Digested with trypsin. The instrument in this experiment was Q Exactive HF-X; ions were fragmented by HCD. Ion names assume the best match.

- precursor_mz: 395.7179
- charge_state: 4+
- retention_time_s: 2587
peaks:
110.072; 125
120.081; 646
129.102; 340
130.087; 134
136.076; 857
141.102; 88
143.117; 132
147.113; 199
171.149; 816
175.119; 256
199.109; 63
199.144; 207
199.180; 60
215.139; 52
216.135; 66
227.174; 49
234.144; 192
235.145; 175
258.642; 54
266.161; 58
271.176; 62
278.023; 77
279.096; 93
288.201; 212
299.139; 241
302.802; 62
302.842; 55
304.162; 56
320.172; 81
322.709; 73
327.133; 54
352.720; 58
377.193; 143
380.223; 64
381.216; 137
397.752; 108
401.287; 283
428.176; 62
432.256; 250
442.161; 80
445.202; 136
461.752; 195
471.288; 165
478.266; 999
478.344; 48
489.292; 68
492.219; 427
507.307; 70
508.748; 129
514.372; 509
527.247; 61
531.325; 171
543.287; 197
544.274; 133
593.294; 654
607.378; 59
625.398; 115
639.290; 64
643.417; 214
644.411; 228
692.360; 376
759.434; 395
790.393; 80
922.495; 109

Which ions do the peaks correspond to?
m/z 136.076: Imm-Y
m/z 120.081: Imm-F
m/z 492.219: b4
m/z 129.102: y1-H2O
m/z 147.113: y1
m/z 471.288: y7^2
m/z 377.193: b3
m/z 130.087: y1-NH3
m/z 110.072: Imm-H
m/z 397.752: y6^2
m/z 320.172: b2
m/z 507.307: y4-H2O
m/z 639.290: b5
m/z 266.161: y2-H2O

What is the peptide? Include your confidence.
- RYGDFFIRQIHK: secure, 99%
Likely interfering peptide: SKDNVELILR/3 at m/z 396.23, with y1 175.119, b2 216.135, y2 288.201, y3 401.287, b4 445.202, y4 514.372, b5 544.274, y5 643.417